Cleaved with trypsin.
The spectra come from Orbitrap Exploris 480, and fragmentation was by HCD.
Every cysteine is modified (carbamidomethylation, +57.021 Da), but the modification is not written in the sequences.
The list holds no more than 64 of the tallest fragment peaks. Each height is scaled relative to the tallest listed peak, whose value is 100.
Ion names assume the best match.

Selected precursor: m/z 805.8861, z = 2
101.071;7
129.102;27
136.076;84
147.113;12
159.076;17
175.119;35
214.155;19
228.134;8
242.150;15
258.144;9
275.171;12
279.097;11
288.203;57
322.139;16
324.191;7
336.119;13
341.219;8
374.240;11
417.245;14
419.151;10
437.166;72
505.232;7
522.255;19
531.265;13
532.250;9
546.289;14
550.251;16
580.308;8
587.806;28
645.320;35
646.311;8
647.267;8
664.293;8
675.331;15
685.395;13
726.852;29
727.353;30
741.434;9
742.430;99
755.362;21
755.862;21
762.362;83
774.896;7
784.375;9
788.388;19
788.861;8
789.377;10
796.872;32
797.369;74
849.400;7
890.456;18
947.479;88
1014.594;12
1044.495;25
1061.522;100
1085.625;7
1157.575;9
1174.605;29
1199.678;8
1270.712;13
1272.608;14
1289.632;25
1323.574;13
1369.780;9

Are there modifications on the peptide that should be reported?
Negative.

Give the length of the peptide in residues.
14 residues long.

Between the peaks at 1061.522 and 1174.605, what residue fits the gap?
They sit 113.083 apart, and that matches leucine or isoleucine (L/I) (residue mass 113.084).

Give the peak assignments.
mz,ion
136.076,immonium Y
159.076,b2
175.119,y1
228.134,int. LN
279.097,int. YD
288.203,y2
322.139,b3
336.119,int. GYD
417.245,y3
437.166,b4
522.255,y9-H2O²⁺
531.265,y9²⁺
546.289,y4
550.251,b5
587.806,y10²⁺
645.320,y11²⁺
647.267,b6-NH3
664.293,b6
675.331,y5
726.852,y12²⁺
727.353,y12²⁺ isotope
755.362,y13²⁺
755.862,y13²⁺ isotope
762.362,y6
797.369,parent-NH3²⁺
890.456,y7
947.479,y8
1044.495,y9-NH3
1061.522,y9
1157.575,y10-NH3
1174.605,y10
1272.608,y11-NH3
1289.632,y11
1323.574,b12

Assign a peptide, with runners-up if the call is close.
1) TGYDLNGKSEEEIR | 99%
Further peaks fit a co-eluting peptide: QIVANAGKEGAVVVQK (2+), giving y1 147.113, b2 242.150, y2 275.171, b3 341.219, y3 374.240, y10 1014.594, y11 1085.625, y12 1199.678, y13 1270.712, y14 1369.780